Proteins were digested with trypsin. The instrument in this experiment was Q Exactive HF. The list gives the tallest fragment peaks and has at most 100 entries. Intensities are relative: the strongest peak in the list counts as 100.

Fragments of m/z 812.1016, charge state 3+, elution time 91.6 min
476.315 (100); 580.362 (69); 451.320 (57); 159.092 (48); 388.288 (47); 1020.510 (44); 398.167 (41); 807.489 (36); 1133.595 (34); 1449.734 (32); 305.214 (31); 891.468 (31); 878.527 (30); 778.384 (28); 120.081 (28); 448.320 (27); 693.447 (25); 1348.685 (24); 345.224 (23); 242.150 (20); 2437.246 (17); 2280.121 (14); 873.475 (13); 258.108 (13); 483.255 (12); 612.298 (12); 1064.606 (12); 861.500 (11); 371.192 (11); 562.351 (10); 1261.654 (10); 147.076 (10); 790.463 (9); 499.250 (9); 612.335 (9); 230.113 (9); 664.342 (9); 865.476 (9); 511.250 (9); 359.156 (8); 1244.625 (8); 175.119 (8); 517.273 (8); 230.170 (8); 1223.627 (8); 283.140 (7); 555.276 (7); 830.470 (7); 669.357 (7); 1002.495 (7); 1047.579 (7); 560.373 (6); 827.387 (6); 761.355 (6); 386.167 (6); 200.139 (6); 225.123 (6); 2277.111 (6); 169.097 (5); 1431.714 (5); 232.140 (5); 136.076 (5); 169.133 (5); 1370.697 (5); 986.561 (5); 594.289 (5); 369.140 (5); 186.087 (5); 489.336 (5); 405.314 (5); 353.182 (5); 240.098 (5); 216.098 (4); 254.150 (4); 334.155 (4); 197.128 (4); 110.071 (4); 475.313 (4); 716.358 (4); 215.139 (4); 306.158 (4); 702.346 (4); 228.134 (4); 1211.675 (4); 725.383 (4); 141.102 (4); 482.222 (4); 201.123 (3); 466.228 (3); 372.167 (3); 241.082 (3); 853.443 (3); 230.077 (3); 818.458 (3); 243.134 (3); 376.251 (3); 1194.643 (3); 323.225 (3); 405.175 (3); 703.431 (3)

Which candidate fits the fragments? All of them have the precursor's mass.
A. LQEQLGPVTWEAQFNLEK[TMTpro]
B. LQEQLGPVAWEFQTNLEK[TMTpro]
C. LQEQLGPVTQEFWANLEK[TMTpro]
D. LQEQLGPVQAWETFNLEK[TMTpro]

(C)

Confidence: firm, 99%
Peak labels:
120.081: immonium F
159.092: immonium W
225.123: b2-NH3
242.150: b2
254.150: int. GPV
305.214: intact tag
353.182: b3-H2O
359.156: int. TQE
371.192: b3
372.167: int. WAN
386.167: int. QEQ
405.175: int. QEF
451.320: y1
482.222: b4-NH3
499.250: b4
555.276: int. PVTQE
562.351: y2-H2O
580.362: y2
612.335: b5
669.357: b6
693.447: y3
702.346: int. PVTQEF
790.463: y4-NH3
807.489: y4
861.500: y5-NH3
865.476: b8
878.527: y5
1047.579: y6-NH3
1064.606: y6
1194.643: y7-NH3
1211.675: y7
1223.627: b11
1370.697: b12